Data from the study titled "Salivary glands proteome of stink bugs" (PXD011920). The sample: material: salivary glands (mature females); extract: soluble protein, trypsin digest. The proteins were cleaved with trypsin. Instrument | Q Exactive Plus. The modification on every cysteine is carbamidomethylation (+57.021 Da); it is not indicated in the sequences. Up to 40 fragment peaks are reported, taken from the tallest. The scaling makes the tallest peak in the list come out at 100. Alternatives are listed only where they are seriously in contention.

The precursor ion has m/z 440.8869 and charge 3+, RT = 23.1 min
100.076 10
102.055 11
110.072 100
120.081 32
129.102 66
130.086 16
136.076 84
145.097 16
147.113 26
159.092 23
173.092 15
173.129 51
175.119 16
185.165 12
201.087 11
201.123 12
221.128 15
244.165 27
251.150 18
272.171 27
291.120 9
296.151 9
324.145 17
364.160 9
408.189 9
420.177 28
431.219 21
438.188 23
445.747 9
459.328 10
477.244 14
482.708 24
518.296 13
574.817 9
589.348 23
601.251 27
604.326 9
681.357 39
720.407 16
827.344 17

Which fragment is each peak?
102.055 = imm. E, 110.072 = imm. H, 129.102 = y1-18, 130.086 = y1-17, 136.076 = imm. Y, 147.113 = y1, 159.092 = imm. W, 244.165 = y2, 251.150 = internal-HL, 296.151 = a2, 324.145 = b2, 364.160 = internal-PEH, 420.177 = b3-18, 438.188 = b3, 477.244 = internal-PEHL, 482.708 = b7^2, 601.251 = b4, 720.407 = y6, 827.344 = b6

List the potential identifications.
{"HWNYPEHLPK": "99%"}